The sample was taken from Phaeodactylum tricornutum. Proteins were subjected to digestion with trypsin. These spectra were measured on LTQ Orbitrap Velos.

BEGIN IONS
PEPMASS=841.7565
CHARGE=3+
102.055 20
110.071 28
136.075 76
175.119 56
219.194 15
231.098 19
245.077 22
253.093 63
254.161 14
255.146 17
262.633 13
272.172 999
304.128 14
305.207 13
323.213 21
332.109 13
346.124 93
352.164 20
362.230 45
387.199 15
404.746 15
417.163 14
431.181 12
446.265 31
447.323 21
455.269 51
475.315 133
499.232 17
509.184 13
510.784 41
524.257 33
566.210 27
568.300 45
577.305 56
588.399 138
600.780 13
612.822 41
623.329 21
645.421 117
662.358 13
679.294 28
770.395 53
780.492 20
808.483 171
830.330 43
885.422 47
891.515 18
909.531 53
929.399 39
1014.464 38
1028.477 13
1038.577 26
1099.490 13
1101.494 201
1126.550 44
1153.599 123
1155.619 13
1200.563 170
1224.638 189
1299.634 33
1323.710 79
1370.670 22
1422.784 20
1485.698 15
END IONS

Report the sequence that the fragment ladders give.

Precursor neutral mass is 2522.248 Da (m/z 841.7565, charge state 3+).

The y ions, taken from the C-terminus, build up from water plus a proton (19.018):
y1 175.119: +156.101 = R
y2 272.172: +97.053 = P
y3 387.199: +115.027 = D
y4 524.257: +137.058 = H
y5 623.329: +99.072 = V
y6 770.395: +147.066 = F
y7 885.422: +115.027 = D
y8 1014.464: +129.042 = tentatively E
y9 1101.494: +87.030 = S
y10 1200.563: +99.069 = V
y11 1299.634: +99.071 = V
y12 1370.670: +71.036 = A
y13 1485.698: +115.028 = D
How far from the last y ion to MH+? 1037.56 = a stretch that the mass alone does not identify

Stepping through the b ions from the N-terminus, beginning from a proton (1.007):
b1 362.230: +361.223 = G with the terminal +304.21
b2 475.315: +113.085 = L/I
b3 588.399: +113.084 = L/I
b4 645.421: +57.022 = G
b5 808.483: +163.062 = Y
b6 909.531: +101.048 = T
b7 1038.577: +129.046 = E
b8 1153.599: +115.022 = D
b9 1224.638: +71.039 = A
b10 1323.710: +99.072 = V
b11 1422.784: +99.074 = V

The steps fix [iTRAQ8plex]-GLLGYTEDAVVS[129.042 Da]DFVHDPR, where a mass stands for residues that they leave open. I and L are not distinguished.

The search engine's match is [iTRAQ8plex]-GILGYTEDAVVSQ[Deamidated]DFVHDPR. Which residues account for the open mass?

Gap 129.042 -> Q[Deamidated] (129.043)
Calculated mass 2522.260 Da; observed 2522.248 Da.

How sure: 99%
Peak assignments: 272.17: y2 | 1101.49: y9 | 1224.64: b9 | 808.48: b5 | 1200.56: y10 | 588.40: b3 | 475.32: b2 | 1153.60: b8 | 645.42: b4 | 346.12: internal TED | 1323.71: b10 | 136.08: immonium Y | 253.09: internal HD | 175.12: y1 | 909.53: b6 | 770.40: y6 | 885.42: y7 | 362.23: b1 | 1126.55: b18++ | 1014.46: y8 | 1299.63: y11 | 524.26: y4 | 110.07: immonium H | 1038.58: b7 | 245.08: internal ED | 1370.67: y12 | 623.33: y5 | 447.32: a2 | 102.06: immonium E | 780.49: a5 | 352.16: internal VHD | 1422.78: b11 | 231.10: internal TE | 891.52: b6-H2O | 255.15: y2-NH3 | 499.23: internal DFVH | 1485.70: y13 | 387.20: y3 | 417.16: internal TEDA | 254.16: y2-H2O | 332.11: internal SQ[Deamidated]D | 509.18: internal YTED | 600.78: y10++ | 262.63: y4++